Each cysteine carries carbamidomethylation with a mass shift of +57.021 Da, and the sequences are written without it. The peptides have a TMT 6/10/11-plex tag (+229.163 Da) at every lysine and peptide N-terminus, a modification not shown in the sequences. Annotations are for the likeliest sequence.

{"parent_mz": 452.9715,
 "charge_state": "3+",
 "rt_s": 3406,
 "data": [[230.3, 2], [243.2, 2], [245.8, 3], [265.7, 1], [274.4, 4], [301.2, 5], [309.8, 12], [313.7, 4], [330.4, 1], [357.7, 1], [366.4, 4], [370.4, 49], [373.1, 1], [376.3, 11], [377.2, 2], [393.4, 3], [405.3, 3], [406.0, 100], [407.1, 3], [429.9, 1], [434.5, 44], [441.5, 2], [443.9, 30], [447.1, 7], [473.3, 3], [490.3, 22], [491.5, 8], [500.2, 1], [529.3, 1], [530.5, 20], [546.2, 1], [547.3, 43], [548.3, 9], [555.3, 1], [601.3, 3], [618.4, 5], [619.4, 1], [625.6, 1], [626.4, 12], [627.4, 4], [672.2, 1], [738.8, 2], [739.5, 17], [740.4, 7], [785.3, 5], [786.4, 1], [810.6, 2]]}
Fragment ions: y2^2 (245.8), y3^2 (274.4), y4^2 (309.8), b4^2 (313.7), y5^2 (366.4), b5^2 (370.4), y1 (376.3), y1 isotope (377.2), b6^2 (406.0), b7^2 (434.5), prec-H2O^3 (447.1), y2-NH3 (473.3), y2 (490.3), y3 (547.3), y3 isotope (548.3), y4-NH3 (601.3), y4 (618.4), y4 isotope (619.4), b4 (626.4), b4 isotope (627.4), b5 (739.5), b5 isotope (740.4), b6 (810.6)
Match: IVIALAGNK
Est. probability: 99%
Elemental formula: C57[13C]8H115N13[15N]2O15
Calculated mass: 1355.8906 Da
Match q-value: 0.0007
Observed mass: 1355.893 Da
Cleavage: one end was not made by the enzyme
Order not shown by the fragments: I1-A4

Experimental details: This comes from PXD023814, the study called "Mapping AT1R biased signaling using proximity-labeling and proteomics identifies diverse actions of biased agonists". The sample material stems from Homo sapiens. The sample: material: cells (streptavidin-enriched proximity-labeled proteins); genotype: doxycycline-inducible AT1R-APEX overexpression; extract: biotin-streptavidin enrichment; method: TMT multiplexed labeling, Orbitrap. Digestion of the proteins employed trypsin. Fragmentation used: CID. Fragment tolerance: 0.5 m/z.